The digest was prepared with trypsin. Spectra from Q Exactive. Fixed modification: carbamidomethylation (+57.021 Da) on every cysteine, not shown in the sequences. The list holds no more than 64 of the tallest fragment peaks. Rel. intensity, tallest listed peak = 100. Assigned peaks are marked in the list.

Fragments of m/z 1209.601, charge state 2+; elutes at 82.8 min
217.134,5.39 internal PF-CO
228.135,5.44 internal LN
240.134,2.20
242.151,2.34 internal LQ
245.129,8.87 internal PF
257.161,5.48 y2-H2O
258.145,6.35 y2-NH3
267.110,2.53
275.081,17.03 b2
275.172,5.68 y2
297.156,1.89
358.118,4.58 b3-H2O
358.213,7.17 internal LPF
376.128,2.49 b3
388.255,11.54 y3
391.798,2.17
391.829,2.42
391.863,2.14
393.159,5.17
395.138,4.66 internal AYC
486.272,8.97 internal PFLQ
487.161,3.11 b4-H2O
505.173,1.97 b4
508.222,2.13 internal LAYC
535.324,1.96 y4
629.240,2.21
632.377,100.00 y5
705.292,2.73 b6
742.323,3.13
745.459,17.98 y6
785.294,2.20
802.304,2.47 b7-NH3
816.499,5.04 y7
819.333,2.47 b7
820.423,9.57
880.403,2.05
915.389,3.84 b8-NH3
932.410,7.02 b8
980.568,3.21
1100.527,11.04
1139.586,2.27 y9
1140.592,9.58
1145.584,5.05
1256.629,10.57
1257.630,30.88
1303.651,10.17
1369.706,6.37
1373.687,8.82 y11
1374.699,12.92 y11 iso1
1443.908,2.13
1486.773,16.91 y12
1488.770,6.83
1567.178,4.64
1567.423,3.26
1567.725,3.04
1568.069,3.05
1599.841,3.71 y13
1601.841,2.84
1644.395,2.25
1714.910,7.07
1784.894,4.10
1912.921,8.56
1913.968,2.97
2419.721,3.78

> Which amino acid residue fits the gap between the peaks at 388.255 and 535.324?
The gap comes to 147.069. The residue that fits is phenylalanine (F), residue mass 147.068.

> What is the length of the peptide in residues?
20 residues.

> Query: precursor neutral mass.
M = (m/z − 1.00728) × 2 = 2417.187 Da.

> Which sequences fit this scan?
NCTESLNILAYCYALPFLQK
Conf.: near certain
Probable second peptide in the scan: FMNIEGEDLIGVFSANEYLTR/2 at m/z 1209.58, with b3 393.16, y11 1256.63, y12 1369.71, y17 1912.92